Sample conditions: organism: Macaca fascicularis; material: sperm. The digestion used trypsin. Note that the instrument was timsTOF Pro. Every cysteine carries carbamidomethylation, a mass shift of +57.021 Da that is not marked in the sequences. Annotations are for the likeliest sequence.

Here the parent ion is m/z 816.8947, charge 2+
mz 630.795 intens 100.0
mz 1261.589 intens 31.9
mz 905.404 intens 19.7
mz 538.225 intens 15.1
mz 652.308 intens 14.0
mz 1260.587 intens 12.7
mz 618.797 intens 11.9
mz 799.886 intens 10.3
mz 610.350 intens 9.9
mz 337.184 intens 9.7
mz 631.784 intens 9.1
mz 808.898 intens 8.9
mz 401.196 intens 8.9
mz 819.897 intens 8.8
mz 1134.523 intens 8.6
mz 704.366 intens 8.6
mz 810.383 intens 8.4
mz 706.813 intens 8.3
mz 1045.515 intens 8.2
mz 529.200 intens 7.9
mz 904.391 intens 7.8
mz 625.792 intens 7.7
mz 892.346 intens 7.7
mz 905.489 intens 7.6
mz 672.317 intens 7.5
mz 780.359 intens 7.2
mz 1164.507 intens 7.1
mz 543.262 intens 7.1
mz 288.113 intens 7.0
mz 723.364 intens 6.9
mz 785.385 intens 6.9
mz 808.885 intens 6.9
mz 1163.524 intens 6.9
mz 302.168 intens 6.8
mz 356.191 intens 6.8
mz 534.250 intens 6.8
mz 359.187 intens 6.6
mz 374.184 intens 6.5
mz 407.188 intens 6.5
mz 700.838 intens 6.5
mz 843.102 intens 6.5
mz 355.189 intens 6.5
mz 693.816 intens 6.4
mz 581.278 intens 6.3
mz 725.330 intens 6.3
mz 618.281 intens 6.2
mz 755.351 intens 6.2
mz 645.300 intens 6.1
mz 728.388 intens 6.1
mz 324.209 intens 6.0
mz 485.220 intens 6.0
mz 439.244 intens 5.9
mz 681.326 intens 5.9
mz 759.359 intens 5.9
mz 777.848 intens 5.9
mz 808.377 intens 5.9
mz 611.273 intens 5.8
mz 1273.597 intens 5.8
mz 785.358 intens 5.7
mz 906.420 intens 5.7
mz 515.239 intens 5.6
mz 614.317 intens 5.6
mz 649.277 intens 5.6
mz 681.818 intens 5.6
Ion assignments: 407.188: y3 +EMK | 538.225: y4 +M | 780.359: y6 +EL | 1163.524: y10 | 1260.587: y11 +P | 630.795: y11++ | 681.326: y12++ +T | 672.317: y12-H2O++ | 355.189: b4-H2O | 808.377: precursor-NH3++ | 302.168: int. LST | 808.885: precursor-NH3++ isotope
Possible identities:
1. ALSTPPNTAELMEMK, probability 0.90
Calculated monoisotopic mass: 1631.7899 Da | Mass error: -9.2 ppm | Bond coverage: 6 of 14 | Precursor neutral mass: 1631.775 Da | Order taken from the database: A1-S3, P6-A9, E10-L11, E13-K15